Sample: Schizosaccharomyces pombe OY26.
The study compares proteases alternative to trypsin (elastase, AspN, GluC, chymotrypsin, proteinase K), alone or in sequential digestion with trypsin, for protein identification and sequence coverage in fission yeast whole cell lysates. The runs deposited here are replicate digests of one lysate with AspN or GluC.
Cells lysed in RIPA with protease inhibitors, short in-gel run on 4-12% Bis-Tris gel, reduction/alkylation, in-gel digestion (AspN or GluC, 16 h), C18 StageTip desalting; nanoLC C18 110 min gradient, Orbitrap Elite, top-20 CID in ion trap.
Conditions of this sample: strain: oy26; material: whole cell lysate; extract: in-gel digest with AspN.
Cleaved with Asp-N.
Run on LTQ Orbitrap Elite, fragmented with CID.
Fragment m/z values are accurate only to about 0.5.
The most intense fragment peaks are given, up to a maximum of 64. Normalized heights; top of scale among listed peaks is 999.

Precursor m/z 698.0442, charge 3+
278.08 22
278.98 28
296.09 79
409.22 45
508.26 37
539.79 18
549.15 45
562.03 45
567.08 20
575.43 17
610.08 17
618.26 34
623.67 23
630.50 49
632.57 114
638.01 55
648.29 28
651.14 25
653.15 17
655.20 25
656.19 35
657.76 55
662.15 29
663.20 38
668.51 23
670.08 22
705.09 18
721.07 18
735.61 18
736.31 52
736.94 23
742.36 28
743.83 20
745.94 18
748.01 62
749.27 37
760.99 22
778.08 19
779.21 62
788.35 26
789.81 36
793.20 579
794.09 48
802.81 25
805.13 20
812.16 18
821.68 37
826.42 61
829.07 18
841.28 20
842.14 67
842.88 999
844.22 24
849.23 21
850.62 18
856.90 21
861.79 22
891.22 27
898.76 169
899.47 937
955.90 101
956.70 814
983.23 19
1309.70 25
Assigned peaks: 296.09 = y2 +NY | 409.22 = y3 +I | 508.26 = y4 +V | 632.57 = b6 | 736.31 = b13^2+ | 793.20 = b14^2+ +I | 842.88 = b15^2+ +V | 899.47 = b16^2+ +I | 955.90 = b17^2+ +N | 278.08 = y2-H2O
First choice: DVFGRGIDIERVNIVINY (fairly confident, 90%)
Modifications: none | Theoretical neutral mass: 2091.1113 Da | Mass error: -0.2 ppm | Backbone bonds with an ion: 6 of 17 | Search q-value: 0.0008 | Protein match: ATP-dependent RNA helicase uap56 (uap56, O13792) | Protein's organism: Schizosaccharomyces pombe | Measured neutral mass: 2091.111 Da